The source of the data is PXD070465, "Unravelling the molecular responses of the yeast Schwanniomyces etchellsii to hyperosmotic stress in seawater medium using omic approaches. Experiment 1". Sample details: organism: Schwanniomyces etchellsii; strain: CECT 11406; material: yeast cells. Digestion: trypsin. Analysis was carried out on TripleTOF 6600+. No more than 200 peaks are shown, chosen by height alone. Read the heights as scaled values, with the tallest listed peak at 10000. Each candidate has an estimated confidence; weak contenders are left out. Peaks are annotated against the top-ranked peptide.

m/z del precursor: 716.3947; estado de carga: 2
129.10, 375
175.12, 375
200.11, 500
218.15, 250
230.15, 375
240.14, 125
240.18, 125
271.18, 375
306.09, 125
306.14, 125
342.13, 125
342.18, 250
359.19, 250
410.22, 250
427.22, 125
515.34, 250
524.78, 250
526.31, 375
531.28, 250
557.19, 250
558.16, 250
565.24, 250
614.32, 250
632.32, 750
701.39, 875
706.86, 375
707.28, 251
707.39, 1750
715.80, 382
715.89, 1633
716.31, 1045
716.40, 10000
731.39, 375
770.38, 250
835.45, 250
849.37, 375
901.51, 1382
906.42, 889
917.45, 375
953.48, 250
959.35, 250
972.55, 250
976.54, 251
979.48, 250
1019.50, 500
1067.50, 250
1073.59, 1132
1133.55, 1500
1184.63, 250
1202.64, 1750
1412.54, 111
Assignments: [(175.12, "y1 +R"), (515.34, "y4 +INL"), (701.39, "y6 +AD"), (901.51, "y8 +TV"), (972.55, "y9 +A"), (1073.59, "y10 +T"), (1202.64, "y11 +E"), (230.15, "b2 +TK"), (359.19, "b3 +E"), (531.28, "b5 +TA"), (632.32, "b6 +T"), (731.39, "b7 +V"), (917.45, "b9 +AD"), (271.18, "y2-NH3"), (1184.63, "y11-H2O"), (614.32, "b6-H2O"), (707.39, "precursor-H2O 2+"), (716.40, "precursor 2+")]
Proposed sequence: TKETATVADINLR, 0.99
Elemental formula: C60H106N18O22
Calculated mass: 1430.7729 Da
Cleavages seen: 8 of 12
Observed mass: 1430.775 Da
Order taken from the database: T1-K2, A8-D9, I10-L12